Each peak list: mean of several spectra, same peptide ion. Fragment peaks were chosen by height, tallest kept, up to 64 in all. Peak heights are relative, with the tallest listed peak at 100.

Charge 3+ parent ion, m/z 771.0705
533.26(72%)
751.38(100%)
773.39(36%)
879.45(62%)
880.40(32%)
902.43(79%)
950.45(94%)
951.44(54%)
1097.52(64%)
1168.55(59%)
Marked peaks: {"533.26": "y5", "751.38": "y7", "879.45": "y8", "950.45": "y9", "1097.52": "y10", "1168.55": "y11", "773.39": "b7", "902.43": "b8", "880.40": "y8 isotope", "951.44": "y9 isotope"}
Rank 1: LELAQFAELQAFAQFASALDK (0.90)
Modifications: none
Chemical formula: C107H163N25O32
Monoisotopic mass: 2310.1896 Da
Protein: ATP synthase subunit alpha, chloroplastic (atpA, P05022)
Protein positions: 385-405
Species: Zea mays

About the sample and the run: The origin of the sample is Zea mays. Fragmentation was carried out by HCD. Low-resolution MS/MS; allow 0.5 m/z on fragment masses.